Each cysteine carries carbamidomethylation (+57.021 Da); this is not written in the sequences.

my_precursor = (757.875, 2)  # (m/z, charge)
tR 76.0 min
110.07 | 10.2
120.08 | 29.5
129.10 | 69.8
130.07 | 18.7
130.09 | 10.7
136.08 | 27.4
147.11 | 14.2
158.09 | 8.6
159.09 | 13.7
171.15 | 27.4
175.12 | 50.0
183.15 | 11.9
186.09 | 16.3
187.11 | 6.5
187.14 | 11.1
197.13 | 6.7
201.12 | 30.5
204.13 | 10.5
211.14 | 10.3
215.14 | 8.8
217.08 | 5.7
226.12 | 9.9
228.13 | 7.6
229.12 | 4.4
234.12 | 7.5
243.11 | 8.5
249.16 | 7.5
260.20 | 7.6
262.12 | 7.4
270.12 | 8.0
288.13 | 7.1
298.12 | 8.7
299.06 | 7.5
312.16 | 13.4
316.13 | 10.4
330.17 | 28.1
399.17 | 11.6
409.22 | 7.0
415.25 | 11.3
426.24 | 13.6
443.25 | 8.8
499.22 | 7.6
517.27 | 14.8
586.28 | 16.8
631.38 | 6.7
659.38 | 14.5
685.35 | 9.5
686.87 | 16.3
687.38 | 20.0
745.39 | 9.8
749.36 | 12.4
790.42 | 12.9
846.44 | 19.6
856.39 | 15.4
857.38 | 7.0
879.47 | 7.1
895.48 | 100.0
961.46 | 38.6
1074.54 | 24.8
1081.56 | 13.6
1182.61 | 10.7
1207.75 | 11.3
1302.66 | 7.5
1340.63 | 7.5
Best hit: NFATATIDEELLR and a sodium ion in place of a proton (+21.982 Da), position not fixed by the fragments (tentative, 40%)
Precursor neutral mass: 1513.735 Da
Peaks accounted for: 175.12: y1, 659.38: y5, 1081.56: y9, 1182.61: y10, 262.12: b2, 856.39: b8, 1340.63: b12, 158.09: y1-17, 316.13: b3-17, 234.12: a2, 749.36: precursor-17^2, 120.08: F immonium

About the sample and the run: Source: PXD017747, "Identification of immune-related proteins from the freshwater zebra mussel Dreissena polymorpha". The sample was prepared from Dreissena polymorpha. Digestion was done with trypsin. Acquisition instrument: Q Exactive HF.